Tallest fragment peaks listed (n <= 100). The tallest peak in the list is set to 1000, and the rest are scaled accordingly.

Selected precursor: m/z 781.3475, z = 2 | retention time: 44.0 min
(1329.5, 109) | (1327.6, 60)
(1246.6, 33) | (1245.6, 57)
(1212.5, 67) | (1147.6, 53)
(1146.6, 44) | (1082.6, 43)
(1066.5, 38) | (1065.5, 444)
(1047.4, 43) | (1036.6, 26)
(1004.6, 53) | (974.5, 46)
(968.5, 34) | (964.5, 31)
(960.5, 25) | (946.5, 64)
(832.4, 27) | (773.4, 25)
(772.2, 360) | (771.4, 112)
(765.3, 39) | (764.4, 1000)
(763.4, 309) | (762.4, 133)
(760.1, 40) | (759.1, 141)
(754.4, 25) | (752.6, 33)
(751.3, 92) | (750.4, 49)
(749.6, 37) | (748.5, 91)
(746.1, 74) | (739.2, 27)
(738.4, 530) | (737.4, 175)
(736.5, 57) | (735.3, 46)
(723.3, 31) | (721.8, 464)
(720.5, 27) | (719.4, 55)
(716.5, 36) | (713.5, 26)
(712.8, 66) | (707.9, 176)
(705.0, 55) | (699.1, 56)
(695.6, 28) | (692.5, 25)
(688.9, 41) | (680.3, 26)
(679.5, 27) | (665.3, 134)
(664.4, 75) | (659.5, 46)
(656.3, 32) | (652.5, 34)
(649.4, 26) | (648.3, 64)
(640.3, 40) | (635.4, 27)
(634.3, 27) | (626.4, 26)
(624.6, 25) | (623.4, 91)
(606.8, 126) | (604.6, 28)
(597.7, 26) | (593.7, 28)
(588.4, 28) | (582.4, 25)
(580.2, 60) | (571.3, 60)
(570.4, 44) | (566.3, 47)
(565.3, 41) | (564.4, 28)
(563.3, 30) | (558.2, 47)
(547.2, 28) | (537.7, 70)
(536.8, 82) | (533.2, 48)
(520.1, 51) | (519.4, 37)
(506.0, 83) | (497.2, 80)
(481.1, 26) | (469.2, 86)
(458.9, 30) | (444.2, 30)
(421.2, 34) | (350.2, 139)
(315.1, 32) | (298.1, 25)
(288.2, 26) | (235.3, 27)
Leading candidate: AYDFPENHPEELT
Confidence: very high
PTMs: none; Molecular formula: C70H96N16O25; Backbone bonds with an ion: 8 of 12; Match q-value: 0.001; Protein: 2-dehydro-3-deoxyphosphooctonate aldolase (kdsA, A0A1E7YN22); Residues: 269-281; Protein's organism: Acidithiobacillus caldus
Assigned peaks: 235.3 b2, 350.2 b3, 469.2 a4, 497.2 b4, 566.3 a5, 588.4 y5, 606.8 y10²⁺, 665.3 b11²⁺, 721.8 b12²⁺, 723.3 b6, 772.2 prec-H2O²⁺, 968.5 y8, 974.5 b8, 1047.4 y9-H2O, 1065.5 y9, 1066.5 y9+i, 1212.5 y10, 1327.6 y11, 1329.5 b11

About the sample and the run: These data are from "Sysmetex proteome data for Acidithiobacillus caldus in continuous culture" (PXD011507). Derived from Acidithiobacillus caldus. Conditions of this sample: strain: DSM 8584; genome: GCF_000175575.2; setting: axenic continuous culture, 38 °C; medium: Mackintosh basal salt medium with 5 mM potassium tetrathionate, pH 2.0. For digestion, trypsin was used. Instrument = LTQ Orbitrap Elite; fragmentation = CID. Fragments were measured at unit resolution, so match them within 0.5 m/z.